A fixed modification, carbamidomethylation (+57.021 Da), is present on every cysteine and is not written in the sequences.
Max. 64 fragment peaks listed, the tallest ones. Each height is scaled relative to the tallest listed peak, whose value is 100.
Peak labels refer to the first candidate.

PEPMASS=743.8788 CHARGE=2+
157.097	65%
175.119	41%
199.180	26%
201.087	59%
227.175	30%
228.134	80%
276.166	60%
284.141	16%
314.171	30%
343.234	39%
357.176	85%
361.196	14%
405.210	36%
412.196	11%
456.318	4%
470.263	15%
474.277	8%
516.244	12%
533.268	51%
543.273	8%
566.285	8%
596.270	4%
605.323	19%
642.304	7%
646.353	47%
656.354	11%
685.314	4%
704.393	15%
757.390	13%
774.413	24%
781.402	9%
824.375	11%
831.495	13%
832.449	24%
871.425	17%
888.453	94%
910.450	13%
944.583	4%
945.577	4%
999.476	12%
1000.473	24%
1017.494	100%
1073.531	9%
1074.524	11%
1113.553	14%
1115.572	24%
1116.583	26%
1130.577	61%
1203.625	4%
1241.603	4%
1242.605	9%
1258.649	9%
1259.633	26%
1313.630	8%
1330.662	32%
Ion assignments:
175.119: y1+
276.166: y2+
405.210: y3+
533.268: y4+
646.353: y5+
774.413: y6+
888.453: y7+
1017.494: y8+
1130.577: y9+
1259.633: y10+
1330.662: y11+
157.097: b1+
228.134: b2+
357.176: b3+
470.263: b4+
516.244: y4-NH3+
757.390: y6-NH3+
871.425: y7-NH3+
999.476: y8-H2O+
1000.473: y8-NH3+
1113.553: y9-NH3+
1241.603: y10-H2O+
1242.605: y10-NH3+
1313.630: y11-NH3+
824.375: b7-NH3+
201.087: int AE
314.171: int AEL
Assignment: (carb)-IAELENQLQETR
ID confidence: 90%
Alternative assignments: none found
Modifications: carbamylation on the N-terminus | Theoretical neutral mass: 1485.7423 Da | Error: +0.5 ppm | Cleavages seen: 11 of 11 | Species: Salmo salar | Stretches of unproven order: none

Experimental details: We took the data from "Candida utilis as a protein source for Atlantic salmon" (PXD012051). The sample was obtained from Salmo salar. Recorded for this sample: material: blood plasma. Peptides were generated by digestion with trypsin. The data come from Q Exactive.